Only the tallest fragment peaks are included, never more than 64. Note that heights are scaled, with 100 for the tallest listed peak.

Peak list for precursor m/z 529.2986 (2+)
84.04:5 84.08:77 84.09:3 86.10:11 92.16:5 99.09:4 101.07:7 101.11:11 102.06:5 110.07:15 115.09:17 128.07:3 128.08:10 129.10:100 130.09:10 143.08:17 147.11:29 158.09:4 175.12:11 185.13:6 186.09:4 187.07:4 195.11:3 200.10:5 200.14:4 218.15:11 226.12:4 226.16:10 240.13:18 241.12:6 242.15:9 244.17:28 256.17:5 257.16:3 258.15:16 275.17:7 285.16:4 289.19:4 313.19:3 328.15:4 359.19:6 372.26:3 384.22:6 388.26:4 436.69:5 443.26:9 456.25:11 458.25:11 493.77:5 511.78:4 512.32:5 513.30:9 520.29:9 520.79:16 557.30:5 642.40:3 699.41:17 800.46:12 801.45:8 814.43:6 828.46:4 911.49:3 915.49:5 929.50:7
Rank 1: KETPTEKPK 0.99
Mods: none | Elemental formula: C46H80N12O16 | Explained intensity: 63% | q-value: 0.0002 | Source protein: Neurofilament heavy polypeptide (Nefh, P19246)
Explained peaks:
84.04 5 imm E-H2O
84.08 77 imm K-NH3
84.09 3 unassigned
86.10 11 unassigned
92.16 5 unassigned
99.09 4 unassigned
101.07 7 unassigned
101.11 11 a_1
102.06 5 imm E
110.07 15 unassigned
115.09 17 unassigned
128.07 3 unassigned
128.08 10 unassigned
129.10 100 y_1-H2O
130.09 10 y_1-NH3
143.08 17 unassigned
147.11 29 y_1
158.09 4 unassigned
175.12 11 unassigned
185.13 6 unassigned
186.09 4 unassigned
187.07 4 unassigned
195.11 3 unassigned
200.10 5 unassigned
200.14 4 unassigned
218.15 11 unassigned
226.12 4 unassigned
226.16 10 y_2-H2O
240.13 18 b_2-H2O
241.12 6 b_2-NH3
242.15 9 y_4-H2O++
244.17 28 y_2
256.17 5 unassigned
257.16 3 unassigned
258.15 16 b_2
275.17 7 unassigned
285.16 4 unassigned
289.19 4 unassigned
313.19 3 unassigned
328.15 4 ETP internal
359.19 6 b_3
372.26 3 y_3
384.22 6 unassigned
388.26 4 unassigned
436.69 5 unassigned
443.26 9 unassigned
456.25 11 b_4
458.25 11 unassigned
493.77 5 unassigned
511.78 4 unassigned
512.32 5 unassigned
513.30 9 unassigned
520.29 9 prec-H2O++
520.79 16 prec-NH3++
557.30 5 b_5
642.40 3 unassigned
699.41 17 y_6
800.46 12 y_7
801.45 8 unassigned
814.43 6 b_7
828.46 4 unassigned
911.49 3 b_8
915.49 5 unassigned
929.50 7 y_8

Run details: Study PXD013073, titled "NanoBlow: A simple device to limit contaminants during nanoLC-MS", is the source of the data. The sample was taken from Mus musculus. The sample: material: brain tryptic digest; dose: 500 ng peptide injected. Cleaved with trypsin. Acquired on Q Exactive with HCD.